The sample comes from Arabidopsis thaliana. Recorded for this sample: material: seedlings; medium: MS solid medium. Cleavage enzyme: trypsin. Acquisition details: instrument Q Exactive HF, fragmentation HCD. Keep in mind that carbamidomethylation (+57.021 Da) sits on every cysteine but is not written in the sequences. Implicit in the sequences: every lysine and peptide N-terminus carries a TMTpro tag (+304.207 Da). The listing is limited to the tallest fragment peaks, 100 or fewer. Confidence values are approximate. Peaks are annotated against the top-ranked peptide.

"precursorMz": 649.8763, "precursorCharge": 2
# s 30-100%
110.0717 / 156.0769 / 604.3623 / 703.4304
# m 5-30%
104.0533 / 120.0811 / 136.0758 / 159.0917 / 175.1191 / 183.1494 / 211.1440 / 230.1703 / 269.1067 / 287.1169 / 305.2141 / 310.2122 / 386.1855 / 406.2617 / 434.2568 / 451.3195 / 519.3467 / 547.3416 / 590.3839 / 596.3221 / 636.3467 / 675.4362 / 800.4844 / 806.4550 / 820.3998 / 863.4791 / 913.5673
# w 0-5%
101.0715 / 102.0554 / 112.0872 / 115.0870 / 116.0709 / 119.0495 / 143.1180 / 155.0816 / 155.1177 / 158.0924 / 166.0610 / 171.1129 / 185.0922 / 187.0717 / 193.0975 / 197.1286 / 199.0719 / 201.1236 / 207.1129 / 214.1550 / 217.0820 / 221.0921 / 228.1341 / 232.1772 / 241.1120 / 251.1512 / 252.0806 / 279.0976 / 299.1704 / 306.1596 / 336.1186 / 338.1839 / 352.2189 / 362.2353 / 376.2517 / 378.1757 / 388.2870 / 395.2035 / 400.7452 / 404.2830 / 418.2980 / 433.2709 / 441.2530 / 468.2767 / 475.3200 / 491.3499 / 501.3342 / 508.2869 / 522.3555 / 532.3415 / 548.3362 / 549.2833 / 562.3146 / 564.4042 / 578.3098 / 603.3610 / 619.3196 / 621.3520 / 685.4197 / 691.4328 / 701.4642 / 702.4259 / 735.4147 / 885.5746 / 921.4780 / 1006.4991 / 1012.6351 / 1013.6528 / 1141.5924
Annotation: y1 156.08, y2 287.12, y3 386.19, y5 596.32, b1 434.26, b2 547.34, b3 604.36, b4 703.43, b5 800.48, b6 913.57, b7 1012.64, y2-H2O 269.11, b4-H2O 685.42, a1 406.26, a2 519.35, a4 675.44, a6 885.57, internal-LG-CO 143.12, internal-LG 171.11, internal-PI-CO 183.15, internal-VP 197.13, internal-PI 211.14, internal-VPI 310.21, internal-PIVM 441.25, immonium E 102.06, immonium M 104.05, immonium H 110.07, tag ion 305.21
Interpretation: ELGVPIVMH
Conf.: 0.99
Modifications: only the fixed ones
Formula: C53[13C]7H100N12[15N]2O15S
Intensity explained: 68%